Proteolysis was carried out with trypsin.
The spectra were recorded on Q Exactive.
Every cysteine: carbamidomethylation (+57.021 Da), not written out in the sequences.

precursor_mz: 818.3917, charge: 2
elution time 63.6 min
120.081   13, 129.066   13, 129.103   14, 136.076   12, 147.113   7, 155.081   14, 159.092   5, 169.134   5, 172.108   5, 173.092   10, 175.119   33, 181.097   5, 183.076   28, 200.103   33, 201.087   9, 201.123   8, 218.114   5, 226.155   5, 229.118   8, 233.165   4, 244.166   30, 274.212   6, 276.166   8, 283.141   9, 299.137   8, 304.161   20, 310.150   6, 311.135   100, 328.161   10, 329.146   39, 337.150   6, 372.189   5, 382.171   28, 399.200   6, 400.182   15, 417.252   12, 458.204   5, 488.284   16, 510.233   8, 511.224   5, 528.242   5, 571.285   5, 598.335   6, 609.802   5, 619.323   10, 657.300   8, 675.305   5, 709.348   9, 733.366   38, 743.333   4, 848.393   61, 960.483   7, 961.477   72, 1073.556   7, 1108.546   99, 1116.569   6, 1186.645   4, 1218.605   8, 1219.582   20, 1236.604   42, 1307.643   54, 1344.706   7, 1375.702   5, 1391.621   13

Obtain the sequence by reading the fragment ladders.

The precursor is at m/z 818.3917, its charge is 2+, and its neutral mass is 1634.769 Da.

y series, read from the C-terminus, starting from water plus a proton (19.018):
y1 175.119: +156.101 = R
y2 304.161: +129.042 = E
y4 488.284: +184.123 = possibly A + L/I (order not shown)
y5 619.323: +131.039 = M
y6 733.366: +114.043 = N
y7 848.393: +115.027 = D
y8 961.477: +113.084 = L/I
y9 1108.546: +147.069 = F
y10 1236.604: +128.058 = Q
y11 1307.643: +71.039 = A
Interval from the last y ion to the full peptide (MH+): 328.13 = an unresolved gap

b series, reading in from the N-terminus, initial value a proton (1.007):
b2 201.087: +200.080 = possibly A + E (order not shown)
b3 329.146: +128.059 = Q
b4 400.182: +71.036 = A
b5 528.242: +128.060 = Q
b6 675.305: +147.063 = F

The steps fix [200.080]QAQFLDNM[184.123]ER, where a mass stands for residues that they leave open. Each L may be isoleucine.

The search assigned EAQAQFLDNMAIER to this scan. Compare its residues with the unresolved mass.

200.080 Da is EA, whose residues add up to 200.080.
184.123 Da is AI, whose residues add up to 184.121.
Whole peptide: calculated 1634.772 Da, measured 1634.769.

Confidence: almost certain, 99%
Peak labels: 120.081 = Imm-F, 172.108 = AQ-CO internal, 173.092 = a2+, 175.119 = y1+, 183.076 = b2-H2O+, 200.103 = AQ internal, 201.087 = b2+, 201.123 = LD-CO internal, 229.118 = LD internal, 304.161 = y2+, 311.135 = b3-H2O+, 328.161 = QAQ internal, 329.146 = b3+, 372.189 = a4+, 382.171 = b4-H2O+, 399.200 = AQAQ internal, 400.182 = b4+, 488.284 = y4+, 510.233 = b5-H2O+, 528.242 = b5+, 609.802 = y10-H2O++, 619.323 = y5+, 657.300 = b6-H2O+, 675.305 = b6+, 709.348 = y12-H2O++, 733.366 = y6+, 848.393 = y7+, 961.477 = y8+, 1108.546 = y9+, 1219.582 = y10-NH3+, 1236.604 = y10+, 1307.643 = y11+